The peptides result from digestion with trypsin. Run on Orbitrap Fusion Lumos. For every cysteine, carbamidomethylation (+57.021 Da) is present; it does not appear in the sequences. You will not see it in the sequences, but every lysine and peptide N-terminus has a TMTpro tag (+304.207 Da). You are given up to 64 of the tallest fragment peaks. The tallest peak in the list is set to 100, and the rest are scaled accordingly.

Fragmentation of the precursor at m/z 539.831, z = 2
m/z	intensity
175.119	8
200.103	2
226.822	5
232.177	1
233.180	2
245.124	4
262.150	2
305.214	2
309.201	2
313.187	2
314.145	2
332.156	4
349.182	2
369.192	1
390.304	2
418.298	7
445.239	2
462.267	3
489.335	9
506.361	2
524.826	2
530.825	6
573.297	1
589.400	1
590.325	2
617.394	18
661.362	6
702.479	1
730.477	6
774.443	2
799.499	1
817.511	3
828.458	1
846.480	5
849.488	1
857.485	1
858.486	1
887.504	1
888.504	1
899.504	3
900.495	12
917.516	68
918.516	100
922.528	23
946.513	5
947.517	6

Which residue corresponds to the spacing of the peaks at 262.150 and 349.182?
The step is 87.032; serine (S) has residue mass 87.032 and matches it.

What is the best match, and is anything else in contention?
LAQLSSR (prob. 99%)

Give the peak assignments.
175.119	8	y1
200.103	2	unassigned
226.822	5	unassigned
232.177	1	unassigned
233.180	2	unassigned
245.124	4	y2-NH3
262.150	2	y2
305.214	2	intact tag
309.201	2	unassigned
313.187	2	int. AQL
314.145	2	unassigned
332.156	4	y3-NH3
349.182	2	y3
369.192	1	unassigned
390.304	2	a1
418.298	7	b1
445.239	2	y4-NH3
462.267	3	y4
489.335	9	b2
506.361	2	unassigned
524.826	2	unassigned
530.825	6	precursor-H2O^2+
573.297	1	y5-NH3
589.400	1	a3
590.325	2	y5
617.394	18	b3
661.362	6	y6
702.479	1	a4
730.477	6	b4
774.443	2	unassigned
799.499	1	b5-H2O
817.511	3	b5
828.458	1	unassigned
846.480	5	unassigned
849.488	1	unassigned
857.485	1	unassigned
858.486	1	unassigned
887.504	1	unassigned
888.504	1	unassigned
899.504	3	unassigned
900.495	12	unassigned
917.516	68	unassigned
918.516	100	unassigned
922.528	23	unassigned
946.513	5	unassigned
947.517	6	unassigned

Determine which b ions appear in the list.
b1, b2, b3, b4 and b5.

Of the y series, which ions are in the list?
y1, y2, y3, y4, y5 and y6.

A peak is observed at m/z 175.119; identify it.
It is y1 at m/z 175.119: the last residue (R), charge 1+.